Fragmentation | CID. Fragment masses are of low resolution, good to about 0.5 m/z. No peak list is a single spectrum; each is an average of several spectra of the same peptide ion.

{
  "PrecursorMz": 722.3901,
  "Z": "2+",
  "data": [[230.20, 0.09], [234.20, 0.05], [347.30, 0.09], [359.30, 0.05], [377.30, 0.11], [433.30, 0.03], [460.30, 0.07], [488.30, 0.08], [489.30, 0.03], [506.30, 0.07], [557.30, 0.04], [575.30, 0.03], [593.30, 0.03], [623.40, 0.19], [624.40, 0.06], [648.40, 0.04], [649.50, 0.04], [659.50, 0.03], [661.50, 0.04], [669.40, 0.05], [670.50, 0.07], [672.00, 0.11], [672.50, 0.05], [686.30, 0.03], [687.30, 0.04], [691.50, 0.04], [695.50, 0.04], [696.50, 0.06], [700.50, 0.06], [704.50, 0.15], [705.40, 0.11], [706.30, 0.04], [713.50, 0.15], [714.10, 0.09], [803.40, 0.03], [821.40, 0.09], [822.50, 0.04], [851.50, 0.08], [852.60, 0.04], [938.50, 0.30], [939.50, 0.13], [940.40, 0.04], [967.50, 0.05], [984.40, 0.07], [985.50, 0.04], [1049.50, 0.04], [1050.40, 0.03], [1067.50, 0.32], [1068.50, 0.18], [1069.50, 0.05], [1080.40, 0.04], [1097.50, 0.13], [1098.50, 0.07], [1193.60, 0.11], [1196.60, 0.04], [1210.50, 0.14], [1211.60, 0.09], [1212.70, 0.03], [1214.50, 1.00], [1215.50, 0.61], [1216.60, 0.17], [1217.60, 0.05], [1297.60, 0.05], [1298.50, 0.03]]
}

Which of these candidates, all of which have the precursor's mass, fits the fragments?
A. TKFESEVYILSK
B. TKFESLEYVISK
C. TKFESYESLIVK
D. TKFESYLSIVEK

The answer is TKFESEVYILSK, option A.

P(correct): 0.99
Explained peaks:
- b2, 230.20
- y2, 234.20
- y3, 347.30
- b3-18, 359.30
- b3, 377.30
- y4, 460.30
- b4-18, 488.30
- b4, 506.30
- b5-18, 575.30
- b5, 593.30
- y5, 623.40
- y5 isotope, 624.40
- y11^2+, 672.00
- p-18^2+, 713.50
- b7-18, 803.40
- b7, 821.40
- b7 isotope, 822.50
- y7, 851.50
- y7 isotope, 852.60
- y8, 938.50
- y8 isotope, 939.50
- b8-17, 967.50
- b8, 984.40
- b8 isotope, 985.50
- y9-18, 1049.50
- y9-18 isotope, 1050.40
- y9, 1067.50
- y9 isotope, 1068.50
- b9, 1097.50
- b9 isotope, 1098.50
- b10-17, 1193.60
- y10-18, 1196.60
- b10, 1210.50
- b10 isotope, 1211.60
- y10, 1214.50
- y10 isotope, 1215.50
- b11, 1297.60
- b11 isotope, 1298.50